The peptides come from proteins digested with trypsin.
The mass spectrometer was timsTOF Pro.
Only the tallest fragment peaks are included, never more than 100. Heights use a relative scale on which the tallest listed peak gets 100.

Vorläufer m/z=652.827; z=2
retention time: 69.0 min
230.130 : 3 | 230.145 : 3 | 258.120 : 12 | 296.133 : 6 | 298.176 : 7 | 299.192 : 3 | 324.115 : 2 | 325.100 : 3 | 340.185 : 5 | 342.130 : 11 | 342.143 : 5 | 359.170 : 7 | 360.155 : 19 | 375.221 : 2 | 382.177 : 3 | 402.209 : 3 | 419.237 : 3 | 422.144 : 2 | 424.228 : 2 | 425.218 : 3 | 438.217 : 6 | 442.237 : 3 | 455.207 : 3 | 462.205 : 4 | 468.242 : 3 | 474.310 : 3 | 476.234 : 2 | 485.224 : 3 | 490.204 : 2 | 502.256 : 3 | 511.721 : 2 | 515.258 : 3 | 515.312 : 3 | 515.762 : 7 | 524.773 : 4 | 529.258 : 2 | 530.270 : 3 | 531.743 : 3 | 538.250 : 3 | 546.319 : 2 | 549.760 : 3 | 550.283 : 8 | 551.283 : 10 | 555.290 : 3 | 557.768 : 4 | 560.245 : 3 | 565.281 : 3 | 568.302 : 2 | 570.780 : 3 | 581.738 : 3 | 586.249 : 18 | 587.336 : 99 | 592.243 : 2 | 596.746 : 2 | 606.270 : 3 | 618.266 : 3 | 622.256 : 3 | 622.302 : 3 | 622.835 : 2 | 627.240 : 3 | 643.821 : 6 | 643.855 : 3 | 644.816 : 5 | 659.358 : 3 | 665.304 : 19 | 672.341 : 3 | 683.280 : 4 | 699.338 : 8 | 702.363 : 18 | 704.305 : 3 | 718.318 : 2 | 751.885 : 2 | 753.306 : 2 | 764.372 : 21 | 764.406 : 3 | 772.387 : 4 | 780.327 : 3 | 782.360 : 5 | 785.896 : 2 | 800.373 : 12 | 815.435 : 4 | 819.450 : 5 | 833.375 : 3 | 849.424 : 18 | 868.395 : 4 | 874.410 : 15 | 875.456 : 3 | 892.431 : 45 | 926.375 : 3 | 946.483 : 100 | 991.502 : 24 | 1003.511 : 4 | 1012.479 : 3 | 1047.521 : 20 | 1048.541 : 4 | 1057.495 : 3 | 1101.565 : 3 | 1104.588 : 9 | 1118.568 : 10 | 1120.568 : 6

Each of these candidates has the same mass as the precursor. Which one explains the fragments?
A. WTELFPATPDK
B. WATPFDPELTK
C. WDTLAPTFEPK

B, i.e. WATPFDPELTK.

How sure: 0.99
Fragment assignments:
587.336: y5
702.363: y6
849.424: y7
425.218: y7++
946.483: y8
1047.521: y9
1118.568: y10
258.120: b2
359.170: b3
718.318: b6
1057.495: b9
230.145: y2-H2O
515.258: y9-H2O++
515.762: y9-NH3++
438.217: b4-H2O
230.130: a2
643.821: precursor-H2O++
324.115: internal DPE-H2O
340.185: internal PEL
342.130: internal DPE
360.155: internal PFD
455.207: internal DPEL
586.249: internal PFDPE